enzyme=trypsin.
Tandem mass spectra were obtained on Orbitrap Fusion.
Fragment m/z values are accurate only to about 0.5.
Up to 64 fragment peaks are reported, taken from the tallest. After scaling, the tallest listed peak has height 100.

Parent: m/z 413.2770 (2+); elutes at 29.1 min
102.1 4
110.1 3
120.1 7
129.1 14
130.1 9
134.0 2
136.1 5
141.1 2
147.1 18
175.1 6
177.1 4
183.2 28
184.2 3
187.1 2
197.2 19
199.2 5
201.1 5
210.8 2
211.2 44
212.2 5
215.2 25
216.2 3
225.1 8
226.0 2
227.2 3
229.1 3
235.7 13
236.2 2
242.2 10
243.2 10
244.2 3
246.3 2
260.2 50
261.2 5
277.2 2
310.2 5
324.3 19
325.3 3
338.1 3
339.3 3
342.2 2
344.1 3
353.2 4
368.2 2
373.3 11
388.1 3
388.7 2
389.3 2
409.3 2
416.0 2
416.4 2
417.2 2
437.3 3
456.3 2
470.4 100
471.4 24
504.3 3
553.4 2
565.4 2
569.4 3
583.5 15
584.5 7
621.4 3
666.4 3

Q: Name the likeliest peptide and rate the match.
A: ELIPIIK, 0.99

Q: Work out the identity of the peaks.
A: 470.4 = y4, 260.2 = y2, 215.2 = a2, 471.4 = y4 iso1, 147.1 = y1, 583.5 = y5, 129.1 = y1-H2O, 235.7 = y4²⁺, 373.3 = y3, 243.2 = b2, 242.2 = y2-H2O, 225.1 = b2-H2O, 584.5 = y5 iso1, 102.1 = a1, 338.1 = b3-H2O